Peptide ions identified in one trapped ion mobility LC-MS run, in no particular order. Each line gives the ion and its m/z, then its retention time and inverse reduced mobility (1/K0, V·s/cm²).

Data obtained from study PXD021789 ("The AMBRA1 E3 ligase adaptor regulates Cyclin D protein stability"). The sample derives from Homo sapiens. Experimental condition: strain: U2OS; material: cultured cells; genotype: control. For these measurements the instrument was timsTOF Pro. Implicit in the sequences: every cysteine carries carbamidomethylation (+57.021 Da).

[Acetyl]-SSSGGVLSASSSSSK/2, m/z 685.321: 11.4 min, 1/K0 0.956
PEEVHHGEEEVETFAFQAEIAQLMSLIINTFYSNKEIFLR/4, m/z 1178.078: 47.0 min, 1/K0 1.193
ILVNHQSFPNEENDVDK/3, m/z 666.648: 14.0 min, 1/K0 0.872
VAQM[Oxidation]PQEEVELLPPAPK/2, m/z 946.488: 20.7 min, 1/K0 1.190
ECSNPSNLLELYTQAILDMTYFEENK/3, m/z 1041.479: 46.8 min, 1/K0 1.203
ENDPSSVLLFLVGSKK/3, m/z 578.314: 30.6 min, 1/K0 0.895
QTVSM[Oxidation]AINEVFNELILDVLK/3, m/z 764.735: 47.1 min, 1/K0 1.000
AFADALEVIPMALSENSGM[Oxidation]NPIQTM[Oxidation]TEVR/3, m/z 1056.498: 35.2 min, 1/K0 1.107
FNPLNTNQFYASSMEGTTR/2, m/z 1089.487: 23.3 min, 1/K0 1.230
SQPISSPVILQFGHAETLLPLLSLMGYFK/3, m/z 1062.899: 46.2 min, 1/K0 1.130
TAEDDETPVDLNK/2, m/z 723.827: 10.9 min, 1/K0 0.992
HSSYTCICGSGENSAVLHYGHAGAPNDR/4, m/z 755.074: 14.0 min, 1/K0 0.977
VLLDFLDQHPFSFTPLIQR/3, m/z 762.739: 36.8 min, 1/K0 0.938
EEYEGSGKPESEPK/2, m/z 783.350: 1.5 min, 1/K0 1.004
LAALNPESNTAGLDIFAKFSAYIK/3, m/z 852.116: 36.0 min, 1/K0 1.122
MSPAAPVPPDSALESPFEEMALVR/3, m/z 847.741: 30.8 min, 1/K0 1.048
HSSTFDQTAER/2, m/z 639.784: 0.7 min, 1/K0 0.930
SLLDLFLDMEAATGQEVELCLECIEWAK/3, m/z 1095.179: 47.1 min, 1/K0 1.128
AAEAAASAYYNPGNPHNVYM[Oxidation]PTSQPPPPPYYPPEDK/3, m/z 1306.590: 20.9 min, 1/K0 1.237
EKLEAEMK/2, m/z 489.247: 3.8 min, 1/K0 0.854
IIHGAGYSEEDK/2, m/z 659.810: 4.9 min, 1/K0 0.949
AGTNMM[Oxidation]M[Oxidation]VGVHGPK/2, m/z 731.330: 8.3 min, 1/K0 1.040
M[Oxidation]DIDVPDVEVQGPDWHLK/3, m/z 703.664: 24.3 min, 1/K0 0.975
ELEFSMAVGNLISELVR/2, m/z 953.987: 43.3 min, 1/K0 1.153
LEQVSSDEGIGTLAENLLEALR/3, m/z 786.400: 41.1 min, 1/K0 1.001
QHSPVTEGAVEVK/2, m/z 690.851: 8.6 min, 1/K0 0.978
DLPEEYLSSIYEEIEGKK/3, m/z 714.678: 34.6 min, 1/K0 0.960
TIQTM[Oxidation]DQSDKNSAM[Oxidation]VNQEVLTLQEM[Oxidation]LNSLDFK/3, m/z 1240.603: 43.1 min, 1/K0 1.156
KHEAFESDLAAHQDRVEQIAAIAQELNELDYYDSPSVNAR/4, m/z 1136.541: 30.8 min, 1/K0 1.085
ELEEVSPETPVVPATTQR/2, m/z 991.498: 18.5 min, 1/K0 1.177
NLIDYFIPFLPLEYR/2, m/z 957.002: 43.6 min, 1/K0 1.161
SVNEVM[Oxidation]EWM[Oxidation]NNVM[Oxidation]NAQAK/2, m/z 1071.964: 18.0 min, 1/K0 1.213
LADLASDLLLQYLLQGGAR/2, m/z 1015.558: 40.9 min, 1/K0 1.227
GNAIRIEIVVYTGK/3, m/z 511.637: 25.8 min, 1/K0 0.886
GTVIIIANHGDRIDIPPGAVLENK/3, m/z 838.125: 23.7 min, 1/K0 1.036
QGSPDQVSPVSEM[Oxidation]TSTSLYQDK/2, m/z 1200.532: 16.2 min, 1/K0 1.262
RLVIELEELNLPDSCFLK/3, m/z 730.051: 31.9 min, 1/K0 0.915
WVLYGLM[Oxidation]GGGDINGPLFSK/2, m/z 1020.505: 31.7 min, 1/K0 1.194
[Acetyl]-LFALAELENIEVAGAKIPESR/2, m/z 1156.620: 40.4 min, 1/K0 1.256
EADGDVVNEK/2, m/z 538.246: 0.9 min, 1/K0 0.870
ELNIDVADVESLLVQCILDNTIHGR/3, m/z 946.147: 45.3 min, 1/K0 1.121
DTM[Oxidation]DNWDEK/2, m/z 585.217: 5.1 min, 1/K0 0.886
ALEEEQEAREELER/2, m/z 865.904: 13.4 min, 1/K0 1.144
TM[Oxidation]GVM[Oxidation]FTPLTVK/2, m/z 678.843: 20.2 min, 1/K0 0.972
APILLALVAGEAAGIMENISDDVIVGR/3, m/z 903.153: 47.1 min, 1/K0 1.174
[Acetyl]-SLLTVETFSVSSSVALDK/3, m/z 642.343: 29.2 min, 1/K0 0.915
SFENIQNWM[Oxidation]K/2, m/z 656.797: 17.4 min, 1/K0 0.943
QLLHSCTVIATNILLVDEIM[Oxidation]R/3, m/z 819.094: 30.1 min, 1/K0 0.981